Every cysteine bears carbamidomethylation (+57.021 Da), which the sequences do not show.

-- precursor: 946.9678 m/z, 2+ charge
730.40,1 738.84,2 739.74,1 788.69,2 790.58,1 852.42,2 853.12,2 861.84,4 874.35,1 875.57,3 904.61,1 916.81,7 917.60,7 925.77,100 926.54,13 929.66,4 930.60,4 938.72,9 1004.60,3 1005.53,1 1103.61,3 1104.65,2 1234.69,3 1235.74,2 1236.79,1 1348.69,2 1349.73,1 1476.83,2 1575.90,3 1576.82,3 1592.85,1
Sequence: RQENFAEEVMNQVK(carb)K [speculative, 30%]; alternatively RQENFAEEVMNQVKK(carb) [speculative, 10%]
Observed mass: 1891.921 Da
Fragment annotation, assuming the first: {"y6": 790.58, "b7": 875.57, "b8": 1004.60, "b9": 1103.61, "b10": 1234.69, "b12": 1476.83, "b13": 1575.90, "b13++": 788.69, "b8 iso1": 1005.53, "b9 iso1": 1104.65, "b10 iso1": 1235.74, "b13 iso1": 1576.82}

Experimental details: The sample derives from Bacillus subtilis subsp. subtilis str. 168. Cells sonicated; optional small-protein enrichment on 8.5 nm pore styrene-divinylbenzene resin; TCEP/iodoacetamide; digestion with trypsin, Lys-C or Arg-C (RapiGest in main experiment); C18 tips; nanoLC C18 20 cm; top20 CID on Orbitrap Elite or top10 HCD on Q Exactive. Recorded for this sample: strain: 168 trp+; material: cells; extract: Lys-C digest; method: LTQ Orbitrap Elite, CID. Digestion of the proteins employed trypsin. Which fragmentation method? CID. The fragment scans are low resolution (about ±0.5 m/z).